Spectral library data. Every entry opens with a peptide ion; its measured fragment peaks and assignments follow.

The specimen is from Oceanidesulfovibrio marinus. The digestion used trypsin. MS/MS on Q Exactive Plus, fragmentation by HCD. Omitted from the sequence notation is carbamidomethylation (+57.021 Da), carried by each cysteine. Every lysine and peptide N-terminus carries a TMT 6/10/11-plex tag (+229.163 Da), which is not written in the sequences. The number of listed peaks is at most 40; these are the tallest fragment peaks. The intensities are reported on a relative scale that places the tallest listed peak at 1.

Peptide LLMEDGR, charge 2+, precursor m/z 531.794
    110.072   0.142
    112.087   0.035 imm. R-17
    120.081   0.042
    133.061   0.051
    136.076   0.039
    158.092   0.102 y1-17
    175.119   0.147 y1
    187.071   0.055
    215.114   0.065 y2-17
    220.283   0.028
    230.170   0.230 intact tag
    232.140   1.000 y2
    248.181   0.037
    315.259   0.061 a1
    343.254   0.143 b1
    347.167   0.077 y3
    359.212   0.026
    376.275   0.123
    384.725   0.025
    411.245   0.096
    417.252   0.054
    418.255   0.106
    447.313   0.129
    456.338   0.107 b2
    458.281   0.042
    503.346   0.029
    510.313   0.068
    560.399   0.036
    571.365   0.031
    587.332   0.027
    587.376   0.073 b3
    661.445   0.040
    672.413   0.027
    716.422   0.083 b4
    720.334   0.070 y6
    762.492   0.028
    831.448   0.345 b5
    833.422   0.026
    904.456   0.065
    905.456   0.123
Confidence: firm, 99%